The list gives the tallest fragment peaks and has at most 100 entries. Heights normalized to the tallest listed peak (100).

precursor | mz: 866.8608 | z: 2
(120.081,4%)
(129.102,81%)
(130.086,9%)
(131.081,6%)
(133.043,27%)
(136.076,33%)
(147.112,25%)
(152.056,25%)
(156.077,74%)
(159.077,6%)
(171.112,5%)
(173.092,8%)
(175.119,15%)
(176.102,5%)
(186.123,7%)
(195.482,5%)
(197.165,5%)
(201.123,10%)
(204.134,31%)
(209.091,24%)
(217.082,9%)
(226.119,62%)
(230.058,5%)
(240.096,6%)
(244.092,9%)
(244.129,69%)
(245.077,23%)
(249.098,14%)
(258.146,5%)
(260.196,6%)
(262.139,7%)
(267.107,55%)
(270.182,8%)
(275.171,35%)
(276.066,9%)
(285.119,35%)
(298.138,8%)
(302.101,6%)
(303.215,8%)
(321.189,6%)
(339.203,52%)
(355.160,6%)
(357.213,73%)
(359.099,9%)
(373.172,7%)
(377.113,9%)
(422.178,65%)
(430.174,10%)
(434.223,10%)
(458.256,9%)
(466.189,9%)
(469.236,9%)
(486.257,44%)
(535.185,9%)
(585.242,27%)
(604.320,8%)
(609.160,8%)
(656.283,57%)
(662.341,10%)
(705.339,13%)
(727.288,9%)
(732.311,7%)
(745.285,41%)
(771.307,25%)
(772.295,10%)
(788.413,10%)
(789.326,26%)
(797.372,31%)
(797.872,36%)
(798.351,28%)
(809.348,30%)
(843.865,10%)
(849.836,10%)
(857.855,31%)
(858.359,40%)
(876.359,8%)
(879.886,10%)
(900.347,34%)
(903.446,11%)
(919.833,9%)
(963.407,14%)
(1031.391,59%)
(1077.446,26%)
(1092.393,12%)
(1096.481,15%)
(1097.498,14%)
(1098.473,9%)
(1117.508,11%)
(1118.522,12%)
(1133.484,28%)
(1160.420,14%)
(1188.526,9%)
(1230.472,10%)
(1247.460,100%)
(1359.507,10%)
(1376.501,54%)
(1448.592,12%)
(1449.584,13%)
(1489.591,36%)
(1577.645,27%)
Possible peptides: {"DKLESEMEDAYHEH": "99%"}
Modifications: none
Mass error: +1.4 ppm
Backbone bonds with an ion: 13 of 13
Source protein: Splicing factor, proline- and glutamine-rich (SFPQ, P23246)
Protein positions: 517-530
Species: Homo sapiens
Stretches of unproven order: none
Peak annotations: 1247.460 y10 | 156.077 y1 | 357.213 b3 | 244.129 b2 | 422.178 y3 | 226.119 b2-H2O | 1031.391 y8 | 656.283 y5 | 267.107 y2-H2O | 1376.501 y11 | 339.203 b3-H2O | 486.257 b4 | 858.359 parent-H2O++ isotope | 1489.591 y12 | 285.119 y2 | 900.347 y7 | 136.076 Y immonium | 857.855 parent-H2O++ | 809.348 y13++ | 1577.645 b13 | 585.242 y4 | 1077.446 b9 | 789.326 b13++ | 771.307 y6 | 245.077 int ED | 1160.420 y9 | 1449.584 b12 isotope | 1448.592 b12 | 430.174 int YHE | 217.082 int ES

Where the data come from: Origin (species): Homo sapiens. Experimental condition: material: peripheral blood mononuclear cell nuclear extract; treatment: none (nuclear proteome); extract: nuclear extract, FASP digest; method: label-free, SAX fractionation; fraction: SAX pH 3. The fragments were produced by HCD.